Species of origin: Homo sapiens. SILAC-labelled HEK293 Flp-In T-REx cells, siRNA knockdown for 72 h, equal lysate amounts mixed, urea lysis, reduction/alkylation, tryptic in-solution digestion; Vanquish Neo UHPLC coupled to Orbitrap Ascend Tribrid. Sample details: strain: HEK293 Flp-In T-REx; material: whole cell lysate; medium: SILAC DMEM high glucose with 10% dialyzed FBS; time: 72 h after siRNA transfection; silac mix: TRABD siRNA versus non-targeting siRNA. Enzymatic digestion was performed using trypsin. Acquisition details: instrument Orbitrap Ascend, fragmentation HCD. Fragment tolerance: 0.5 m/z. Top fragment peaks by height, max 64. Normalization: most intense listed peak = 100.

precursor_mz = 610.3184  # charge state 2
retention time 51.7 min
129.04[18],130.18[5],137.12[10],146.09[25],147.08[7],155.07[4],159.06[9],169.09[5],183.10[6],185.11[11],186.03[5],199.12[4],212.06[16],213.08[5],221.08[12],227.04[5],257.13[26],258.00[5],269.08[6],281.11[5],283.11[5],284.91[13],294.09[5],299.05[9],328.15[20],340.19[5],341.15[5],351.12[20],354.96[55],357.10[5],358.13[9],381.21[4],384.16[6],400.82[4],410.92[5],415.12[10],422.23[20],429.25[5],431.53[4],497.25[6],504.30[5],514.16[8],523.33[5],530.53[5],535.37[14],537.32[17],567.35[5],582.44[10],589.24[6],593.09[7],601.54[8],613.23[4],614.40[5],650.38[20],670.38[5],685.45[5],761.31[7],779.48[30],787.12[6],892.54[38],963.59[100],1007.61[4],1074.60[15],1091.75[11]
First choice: [+57.0215]-AQALEDLAGFK, probability 0.45; alternatively [+57.0215]-AQAIEDLAGFK, probability 0.45
Ions assigned (first sequence): y9 963.59 | y8 892.54 | y7 779.48 | b2 257.13 | y3 351.12 | y4 422.23 | y6 650.38 | b3 328.15 | b1 129.04 | y10-18(2+) 537.32 | y10-17 1074.60 | y5 535.37 | y10 1091.75 | p-18(2+) 601.54 | y7-18 761.31 | b6 685.45 | y2 294.09